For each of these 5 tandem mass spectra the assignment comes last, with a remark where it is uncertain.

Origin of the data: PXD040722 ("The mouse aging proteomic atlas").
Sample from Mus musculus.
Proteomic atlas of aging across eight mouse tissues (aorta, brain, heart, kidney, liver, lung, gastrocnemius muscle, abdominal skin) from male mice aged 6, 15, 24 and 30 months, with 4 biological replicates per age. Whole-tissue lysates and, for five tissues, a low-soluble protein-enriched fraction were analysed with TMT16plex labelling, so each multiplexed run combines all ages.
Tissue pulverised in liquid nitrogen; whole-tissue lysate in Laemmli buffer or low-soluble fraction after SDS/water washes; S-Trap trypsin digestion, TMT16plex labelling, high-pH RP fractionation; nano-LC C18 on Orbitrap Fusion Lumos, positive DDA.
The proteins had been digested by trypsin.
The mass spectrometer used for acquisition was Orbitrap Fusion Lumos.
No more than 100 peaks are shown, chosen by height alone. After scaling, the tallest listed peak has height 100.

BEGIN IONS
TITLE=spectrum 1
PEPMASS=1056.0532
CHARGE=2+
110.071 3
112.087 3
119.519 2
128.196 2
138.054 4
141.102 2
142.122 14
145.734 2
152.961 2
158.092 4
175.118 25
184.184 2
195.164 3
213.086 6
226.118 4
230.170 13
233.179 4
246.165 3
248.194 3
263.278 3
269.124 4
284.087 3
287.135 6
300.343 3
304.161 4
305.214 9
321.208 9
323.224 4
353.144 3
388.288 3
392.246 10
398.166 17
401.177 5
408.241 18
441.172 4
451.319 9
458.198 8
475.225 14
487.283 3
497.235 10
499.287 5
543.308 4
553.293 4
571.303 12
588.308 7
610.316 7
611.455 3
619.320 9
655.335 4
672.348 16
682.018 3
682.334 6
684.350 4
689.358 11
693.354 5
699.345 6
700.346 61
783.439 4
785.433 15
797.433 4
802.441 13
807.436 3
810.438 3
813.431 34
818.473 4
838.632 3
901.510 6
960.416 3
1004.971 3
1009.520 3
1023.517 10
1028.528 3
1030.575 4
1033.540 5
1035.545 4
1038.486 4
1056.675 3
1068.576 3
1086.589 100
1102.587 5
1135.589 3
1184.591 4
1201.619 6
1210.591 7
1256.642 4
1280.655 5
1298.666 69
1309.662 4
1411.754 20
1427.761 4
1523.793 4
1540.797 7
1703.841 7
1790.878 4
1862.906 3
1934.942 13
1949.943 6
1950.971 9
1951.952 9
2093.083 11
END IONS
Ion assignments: none
ID: no peptide assigned

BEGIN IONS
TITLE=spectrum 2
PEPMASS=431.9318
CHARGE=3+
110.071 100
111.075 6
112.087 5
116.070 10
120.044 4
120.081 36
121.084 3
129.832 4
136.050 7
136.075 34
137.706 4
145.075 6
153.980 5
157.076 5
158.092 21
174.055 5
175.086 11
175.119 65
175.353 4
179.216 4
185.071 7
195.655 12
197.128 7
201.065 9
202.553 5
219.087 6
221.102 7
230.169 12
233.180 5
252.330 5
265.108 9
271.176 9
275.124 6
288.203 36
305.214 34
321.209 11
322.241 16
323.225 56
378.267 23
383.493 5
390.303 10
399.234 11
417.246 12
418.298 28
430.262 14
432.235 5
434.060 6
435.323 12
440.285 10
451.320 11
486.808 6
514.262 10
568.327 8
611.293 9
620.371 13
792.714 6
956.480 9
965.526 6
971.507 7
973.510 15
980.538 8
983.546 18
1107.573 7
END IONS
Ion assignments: none
ID: unidentified

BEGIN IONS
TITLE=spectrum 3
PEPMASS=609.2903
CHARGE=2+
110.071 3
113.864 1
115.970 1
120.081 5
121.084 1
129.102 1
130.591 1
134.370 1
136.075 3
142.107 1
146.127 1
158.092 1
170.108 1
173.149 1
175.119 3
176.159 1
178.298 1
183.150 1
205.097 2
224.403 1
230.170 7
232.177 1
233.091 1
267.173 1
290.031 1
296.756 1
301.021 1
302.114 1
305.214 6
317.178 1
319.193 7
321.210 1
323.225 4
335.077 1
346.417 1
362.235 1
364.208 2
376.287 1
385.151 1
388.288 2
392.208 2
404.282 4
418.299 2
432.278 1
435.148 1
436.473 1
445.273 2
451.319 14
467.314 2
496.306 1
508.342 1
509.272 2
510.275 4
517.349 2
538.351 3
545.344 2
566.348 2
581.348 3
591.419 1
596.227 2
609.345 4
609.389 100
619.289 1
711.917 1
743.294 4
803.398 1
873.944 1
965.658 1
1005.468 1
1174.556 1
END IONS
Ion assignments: none
ID: no peptide assigned

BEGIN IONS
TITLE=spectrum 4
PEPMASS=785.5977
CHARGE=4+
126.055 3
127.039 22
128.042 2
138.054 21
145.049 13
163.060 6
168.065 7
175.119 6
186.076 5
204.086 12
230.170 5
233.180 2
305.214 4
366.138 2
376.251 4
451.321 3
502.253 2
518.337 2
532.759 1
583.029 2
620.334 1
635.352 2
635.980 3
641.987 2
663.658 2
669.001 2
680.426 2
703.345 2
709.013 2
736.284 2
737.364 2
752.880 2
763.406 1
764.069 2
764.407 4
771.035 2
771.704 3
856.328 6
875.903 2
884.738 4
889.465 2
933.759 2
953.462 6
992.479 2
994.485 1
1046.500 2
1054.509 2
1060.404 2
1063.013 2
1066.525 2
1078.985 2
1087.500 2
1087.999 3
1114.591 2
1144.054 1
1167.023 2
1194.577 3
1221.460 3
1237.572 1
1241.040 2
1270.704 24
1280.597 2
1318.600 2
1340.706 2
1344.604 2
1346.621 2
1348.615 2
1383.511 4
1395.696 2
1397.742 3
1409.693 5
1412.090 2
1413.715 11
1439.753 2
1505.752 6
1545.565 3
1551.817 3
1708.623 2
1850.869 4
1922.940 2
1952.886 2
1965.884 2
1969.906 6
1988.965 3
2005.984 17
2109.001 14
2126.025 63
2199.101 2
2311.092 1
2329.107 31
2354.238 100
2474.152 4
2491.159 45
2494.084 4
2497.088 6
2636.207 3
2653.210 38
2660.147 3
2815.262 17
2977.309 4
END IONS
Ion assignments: none
ID: unidentified

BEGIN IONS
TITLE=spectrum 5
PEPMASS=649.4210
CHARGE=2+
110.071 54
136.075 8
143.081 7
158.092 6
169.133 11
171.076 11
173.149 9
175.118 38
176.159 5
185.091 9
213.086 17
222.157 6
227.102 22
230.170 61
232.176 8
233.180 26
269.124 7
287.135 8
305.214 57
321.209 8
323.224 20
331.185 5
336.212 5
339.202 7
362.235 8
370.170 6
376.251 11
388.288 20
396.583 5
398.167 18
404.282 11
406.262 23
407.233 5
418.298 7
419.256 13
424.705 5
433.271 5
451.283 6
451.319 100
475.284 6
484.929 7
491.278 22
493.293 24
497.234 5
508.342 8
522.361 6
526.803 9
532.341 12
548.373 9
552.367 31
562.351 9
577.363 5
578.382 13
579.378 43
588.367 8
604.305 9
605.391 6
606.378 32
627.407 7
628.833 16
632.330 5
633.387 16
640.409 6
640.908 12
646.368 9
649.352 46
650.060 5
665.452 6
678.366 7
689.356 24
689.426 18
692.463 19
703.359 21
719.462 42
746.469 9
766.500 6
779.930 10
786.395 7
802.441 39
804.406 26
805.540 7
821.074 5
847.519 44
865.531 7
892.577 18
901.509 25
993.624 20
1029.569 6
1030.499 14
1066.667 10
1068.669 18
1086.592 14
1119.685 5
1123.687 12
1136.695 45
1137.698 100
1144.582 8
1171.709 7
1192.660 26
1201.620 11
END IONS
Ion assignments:
  451.32 y_1
  552.37 y_2
  665.45 y_3
  766.50 y_4
  376.25 b_1
  532.34 b_3
  633.39 b_4
  746.47 b_5
  847.52 b_6
  605.39 a_4
  640.41 parent-H2O(2+)
  640.91 parent-NH3(2+)
  305.21 tag ion
ID: [+304.2071]-AVGTITK[+304.2071] (tentative)